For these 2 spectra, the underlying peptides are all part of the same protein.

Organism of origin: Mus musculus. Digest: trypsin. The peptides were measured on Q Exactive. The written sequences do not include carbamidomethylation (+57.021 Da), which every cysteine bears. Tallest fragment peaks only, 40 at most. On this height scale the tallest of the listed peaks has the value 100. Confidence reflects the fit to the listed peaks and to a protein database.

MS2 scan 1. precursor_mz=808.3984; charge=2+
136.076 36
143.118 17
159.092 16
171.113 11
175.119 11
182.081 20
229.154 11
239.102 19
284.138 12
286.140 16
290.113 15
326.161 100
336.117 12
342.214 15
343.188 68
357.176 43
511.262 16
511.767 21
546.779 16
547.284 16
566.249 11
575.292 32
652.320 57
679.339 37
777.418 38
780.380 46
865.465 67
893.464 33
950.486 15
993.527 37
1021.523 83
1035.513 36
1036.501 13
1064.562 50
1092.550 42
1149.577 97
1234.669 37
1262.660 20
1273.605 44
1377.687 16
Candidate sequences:
1. WRPPDQIGAAGLDGY | 0.99
Matched peaks:
136.076 36 imm(Y)
143.118 17 int(IG-CO)
159.092 16 imm(W)
171.113 11 int(IG)
175.119 11 none
182.081 20 y1
229.154 11 none
239.102 19 y2
284.138 12 none
286.140 16 int(GLD)
290.113 15 none
326.161 100 b2-NH3
336.117 12 y3-H2O
342.214 15 none
343.188 68 b2
357.176 43 int(DQI)
511.262 16 b9++
511.767 21 b9++ 13C
546.779 16 b10++
547.284 16 b10++ 13C
566.249 11 none
575.292 32 b11++
652.320 57 b5
679.339 37 none
777.418 38 none
780.380 46 b6
865.465 67 a7
893.464 33 b7
950.486 15 b8
993.527 37 a9
1021.523 83 b9
1035.513 36 none
1036.501 13 none
1064.562 50 a10
1092.550 42 b10
1149.577 97 b11
1234.669 37 a12
1262.660 20 b12
1273.605 44 y13
1377.687 16 b13

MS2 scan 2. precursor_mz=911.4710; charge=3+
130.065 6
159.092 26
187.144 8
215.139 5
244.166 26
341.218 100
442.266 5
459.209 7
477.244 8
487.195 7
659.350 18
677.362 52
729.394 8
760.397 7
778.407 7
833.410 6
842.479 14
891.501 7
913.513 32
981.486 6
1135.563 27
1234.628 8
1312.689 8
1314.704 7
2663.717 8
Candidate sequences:
1. PGPPQTVTIEDVWGENVALTWTPPK | 0.99
Matched peaks:
130.065 6 none
159.092 26 imm(W)
187.144 8 int(TI-CO)
215.139 5 int(TI)
244.166 26 y2
341.218 100 y3
442.266 5 y4
459.209 7 int(TIED)
477.244 8 b5
487.195 7 int(WGEN)
659.350 18 b7-H2O
677.362 52 b7
729.394 8 y6
760.397 7 b8-H2O
778.407 7 b8
833.410 6 none
842.479 14 y7
891.501 7 b9
913.513 32 y8
981.486 6 none
1135.563 27 b11
1234.628 8 b12
1312.689 8 y12
1314.704 7 none
2663.717 8 none

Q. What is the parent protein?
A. Myosin-binding protein C, slow-type (Mybpc1, A0A571BEN1).

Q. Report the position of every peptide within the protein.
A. WRPPDQIGAAGLDGY (725-739), PGPPQTVTIEDVWGENVALTWTPPK (901-925).

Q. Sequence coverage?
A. 4% (40 of 1139 residues).